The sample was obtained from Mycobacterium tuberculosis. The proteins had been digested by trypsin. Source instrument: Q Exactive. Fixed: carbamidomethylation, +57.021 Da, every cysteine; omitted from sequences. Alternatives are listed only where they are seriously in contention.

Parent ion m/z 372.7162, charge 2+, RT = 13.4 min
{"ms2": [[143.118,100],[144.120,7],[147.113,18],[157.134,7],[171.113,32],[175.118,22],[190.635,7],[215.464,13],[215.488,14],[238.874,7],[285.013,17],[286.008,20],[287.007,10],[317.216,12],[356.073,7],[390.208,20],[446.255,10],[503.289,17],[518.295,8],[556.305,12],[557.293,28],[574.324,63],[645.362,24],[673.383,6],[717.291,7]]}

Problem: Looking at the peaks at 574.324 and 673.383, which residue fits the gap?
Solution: That is a gap of 99.059, so it matches valine (V) (residue mass 99.068).

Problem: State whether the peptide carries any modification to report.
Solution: No, none.

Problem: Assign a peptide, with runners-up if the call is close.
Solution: AVQEGIK [99%]

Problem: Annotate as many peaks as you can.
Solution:
y1: 147.113
y3: 317.216
y4: 446.255
y5: 574.324
y6: 673.383
b2: 171.113
y5-H2O: 556.305
y5-NH3: 557.293
a2: 143.118
a2+i: 144.120

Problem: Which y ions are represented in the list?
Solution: y1, y3, y4, y5 and y6.

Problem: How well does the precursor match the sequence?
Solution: Calculated m/z 372.7162 implies an error of +0.1 ppm.

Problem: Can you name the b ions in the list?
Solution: b2.

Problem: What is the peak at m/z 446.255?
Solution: It is y4 at m/z 446.255: the last 4 residues (EGIK), charge 1+.